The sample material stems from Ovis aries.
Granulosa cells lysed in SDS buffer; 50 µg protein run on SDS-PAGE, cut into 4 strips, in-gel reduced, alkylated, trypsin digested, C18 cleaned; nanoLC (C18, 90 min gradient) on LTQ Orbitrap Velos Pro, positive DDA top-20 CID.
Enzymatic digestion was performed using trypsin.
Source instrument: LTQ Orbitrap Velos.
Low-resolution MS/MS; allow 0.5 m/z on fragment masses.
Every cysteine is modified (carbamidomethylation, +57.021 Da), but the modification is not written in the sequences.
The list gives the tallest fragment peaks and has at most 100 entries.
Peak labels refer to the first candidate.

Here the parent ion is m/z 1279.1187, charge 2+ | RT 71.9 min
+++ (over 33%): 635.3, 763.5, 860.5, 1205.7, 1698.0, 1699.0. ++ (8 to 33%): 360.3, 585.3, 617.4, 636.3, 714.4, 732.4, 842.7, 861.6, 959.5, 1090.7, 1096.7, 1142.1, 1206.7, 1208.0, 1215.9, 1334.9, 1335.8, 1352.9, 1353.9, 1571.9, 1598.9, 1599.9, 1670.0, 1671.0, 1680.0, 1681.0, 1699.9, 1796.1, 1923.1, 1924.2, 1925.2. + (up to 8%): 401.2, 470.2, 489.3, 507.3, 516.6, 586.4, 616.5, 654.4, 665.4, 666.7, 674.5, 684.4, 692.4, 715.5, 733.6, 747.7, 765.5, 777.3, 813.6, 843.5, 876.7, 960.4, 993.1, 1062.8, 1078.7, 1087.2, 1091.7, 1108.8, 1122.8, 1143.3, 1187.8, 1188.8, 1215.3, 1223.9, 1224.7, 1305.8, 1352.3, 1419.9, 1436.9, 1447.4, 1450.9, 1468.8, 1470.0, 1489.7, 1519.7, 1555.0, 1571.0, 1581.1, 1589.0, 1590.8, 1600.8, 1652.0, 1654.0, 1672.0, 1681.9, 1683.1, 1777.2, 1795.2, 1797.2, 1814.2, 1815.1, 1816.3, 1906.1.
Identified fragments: 635.3 y5, 860.5 y7 +PK, 1122.8 y9 +YV, 1223.9 y10 +T, 1352.9 y11 +E, 1581.1 y13 +LD, 1090.7 b9, 1205.7 b10 +D, 1598.9 b13 +ETY, 1698.0 b14 +V, 1923.1 b16 +PK, 617.4 y5-H2O, 1335.8 y11-NH3, 1187.8 b10-H2O, 1680.0 b14-H2O, 1681.0 b14-NH3, 1906.1 b16-NH3, 1062.8 a9, 763.5 b6 or y6, 959.5 b8-H2O or y8, 1334.9 b11 or y11-H2O, 636.3 y5 isotope, 861.6 y7 isotope, 1091.7 b9 isotope, 1188.8 b10-H2O isotope, 1353.9 y11 isotope, 1599.9 b13 isotope, 1699.0 b14 isotope, 1924.2 b16 isotope
Possible identities:
1. RPCFSDLTLDETYVPKPFDEK (prob. 0.99)
Modifications: only the fixed ones; Formula: C115H173N27O37S; Theoretical neutral mass: 2556.2206 Da; Precursor mass error: +0.9 ppm; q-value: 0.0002